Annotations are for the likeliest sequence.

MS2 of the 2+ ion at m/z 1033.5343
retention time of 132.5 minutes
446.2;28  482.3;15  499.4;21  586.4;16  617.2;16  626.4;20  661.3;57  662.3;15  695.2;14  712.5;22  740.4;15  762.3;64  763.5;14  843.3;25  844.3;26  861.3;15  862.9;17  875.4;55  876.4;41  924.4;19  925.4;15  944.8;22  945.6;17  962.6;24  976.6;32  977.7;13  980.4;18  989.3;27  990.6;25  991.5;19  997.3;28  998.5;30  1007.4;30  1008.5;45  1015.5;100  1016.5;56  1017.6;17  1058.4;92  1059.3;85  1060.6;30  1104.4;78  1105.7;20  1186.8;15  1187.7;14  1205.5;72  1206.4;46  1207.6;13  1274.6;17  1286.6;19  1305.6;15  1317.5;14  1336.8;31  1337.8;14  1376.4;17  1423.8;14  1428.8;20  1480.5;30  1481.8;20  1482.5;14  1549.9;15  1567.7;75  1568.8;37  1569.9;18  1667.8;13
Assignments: 446.2 [y3] | 482.3 [b5-NH3] | 499.4 [b5] | 586.4 [b6] | 626.4 [b7-NH3] | 661.3 [y5] | 662.3 [y5 13C] | 712.5 [y13^2 or b8-H2O] | 762.3 [y6] | 843.3 [b9-H2O] | 844.3 [b9-NH3] | 861.3 [b9] | 875.4 [y7] | 976.6 [y8] | 977.7 [y8 13C] | 1015.5 [b11-H2O or y9-H2O] | 1104.4 [y10] | 1205.5 [y11] | 1206.4 [y11 13C] | 1286.6 [b14-H2O] | 1336.8 [y12] | 1337.8 [y12 13C] | 1423.8 [y13] | 1480.5 [y14] | 1567.7 [y15] | 1568.8 [y15 13C]
Peptide call: TALNVSGSMTAGTLTSQWLK (0.99)
Elemental formula: C89H148N24O30S
Calculated monoisotopic mass: 2065.0514 Da
Error: +1.3 ppm
Matched intensity: 50%
Cleavages seen: 11 of 19
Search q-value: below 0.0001
Organism: Escherichia coli

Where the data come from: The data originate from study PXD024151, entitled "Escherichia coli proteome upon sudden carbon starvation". Biological source: Escherichia coli. The study compares the proteome of Escherichia coli in exponential growth in LB with cells that were suddenly shifted to carbon-free M9 salts for 4 hours. Each condition has two biological replicates, analysed label-free. Proteins were cut into peptides with trypsin. Fragmentation by CID; spectra measured on LTQ Orbitrap Elite. MS2 resolution: low (0.5 m/z tolerance).